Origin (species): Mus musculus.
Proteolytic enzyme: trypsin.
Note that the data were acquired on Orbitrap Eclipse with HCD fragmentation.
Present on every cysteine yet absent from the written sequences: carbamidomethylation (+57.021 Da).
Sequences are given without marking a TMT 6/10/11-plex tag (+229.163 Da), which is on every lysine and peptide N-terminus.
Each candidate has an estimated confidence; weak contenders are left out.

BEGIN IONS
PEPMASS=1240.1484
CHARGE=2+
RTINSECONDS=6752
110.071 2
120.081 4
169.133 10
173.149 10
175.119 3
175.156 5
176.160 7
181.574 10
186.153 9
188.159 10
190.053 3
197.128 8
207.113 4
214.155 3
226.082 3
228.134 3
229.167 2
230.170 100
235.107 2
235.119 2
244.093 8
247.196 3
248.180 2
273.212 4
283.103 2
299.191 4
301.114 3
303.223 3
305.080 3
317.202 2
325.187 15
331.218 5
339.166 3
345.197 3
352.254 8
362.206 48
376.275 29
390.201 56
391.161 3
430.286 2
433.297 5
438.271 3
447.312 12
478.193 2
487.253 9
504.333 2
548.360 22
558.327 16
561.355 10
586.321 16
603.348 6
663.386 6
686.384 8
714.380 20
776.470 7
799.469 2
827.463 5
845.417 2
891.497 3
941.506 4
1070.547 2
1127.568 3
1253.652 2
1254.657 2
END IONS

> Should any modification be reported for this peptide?
No reportable modification.

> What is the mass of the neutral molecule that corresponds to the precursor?
The calculation (m/z − 1.00728) × 2 returns 2478.282 Da.

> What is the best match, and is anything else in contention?
1. CPVQLNEGVSFQDLDTAK (0.99)

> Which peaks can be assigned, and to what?
y1 at 376.275, y2 at 447.312, y3 at 548.360, y4 at 663.386, y5 at 776.470, y6 at 891.497, y9 at 1253.652, b1 at 390.201, b2 at 487.253, b3 at 586.321, b4 at 714.380, b5 at 827.463, b6 at 941.506, b7 at 1070.547, b8 at 1127.568, y2-NH3 at 430.286, a1 at 362.206, a3 at 558.327, a4 at 686.384, a5 at 799.469, int PV-CO at 169.133, int PV at 197.128, int SF-CO at 207.113, int NE-H2O at 226.082, int VQ at 228.134, int SF at 235.107, int NE at 244.093, int NEG-H2O at 283.103, int NEG at 301.114, int PVQ at 325.187, int FQD at 391.161, int PVQL at 438.271, int SFQD at 478.193, F immonium at 120.081, whole tag at 230.170, y9 M+1 at 1254.657

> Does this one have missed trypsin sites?
None present.

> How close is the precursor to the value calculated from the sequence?
Calculated m/z: 1240.1488; error: -0.3 ppm.